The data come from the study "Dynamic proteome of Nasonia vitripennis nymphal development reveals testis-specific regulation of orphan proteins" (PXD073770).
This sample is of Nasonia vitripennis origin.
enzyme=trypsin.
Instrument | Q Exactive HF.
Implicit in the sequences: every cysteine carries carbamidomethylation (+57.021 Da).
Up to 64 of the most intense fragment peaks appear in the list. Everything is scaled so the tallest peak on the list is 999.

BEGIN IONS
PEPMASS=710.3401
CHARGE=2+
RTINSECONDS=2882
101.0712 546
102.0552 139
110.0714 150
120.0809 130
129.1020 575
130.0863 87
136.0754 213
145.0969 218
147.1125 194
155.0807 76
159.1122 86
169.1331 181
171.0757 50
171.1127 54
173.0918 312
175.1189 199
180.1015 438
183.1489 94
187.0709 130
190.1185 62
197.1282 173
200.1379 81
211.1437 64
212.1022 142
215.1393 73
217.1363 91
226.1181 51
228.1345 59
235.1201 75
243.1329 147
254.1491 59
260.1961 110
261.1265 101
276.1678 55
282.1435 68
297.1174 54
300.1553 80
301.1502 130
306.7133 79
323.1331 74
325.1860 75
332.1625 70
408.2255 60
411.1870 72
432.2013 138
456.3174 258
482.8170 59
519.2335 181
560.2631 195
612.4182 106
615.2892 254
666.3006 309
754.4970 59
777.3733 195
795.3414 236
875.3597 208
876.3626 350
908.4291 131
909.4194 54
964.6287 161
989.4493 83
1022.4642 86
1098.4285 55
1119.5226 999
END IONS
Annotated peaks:
175.1189 y1
432.2013 y3
519.2335 y4
666.3006 y5
795.3414 y6
908.4291 y7
1022.4642 y8
1119.5226 y9
560.2631 y9 2+
173.0918 b2
301.1502 b3
615.2892 y10-H2O 2+
155.0807 b2-H2O
145.0969 a2
325.1860 int PNL
332.1625 int FSP
101.0712 Imm-Q
102.0552 Imm-E
120.0809 Imm-F
Match: TAQPNLEFSPCR, probability 99%
Formula: C60H94N18O20S
Monoisotopic mass: 1418.6612 Da
Bonds covered: 9 of 11
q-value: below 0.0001
Source protein: Integrin alpha-2 domain-containing protein (100117073, A0A7M7LUC0)
Protein positions: 194-205
Precursor neutral mass: 1418.666 Da
Stretches of unproven order: T1-A2, P10-C11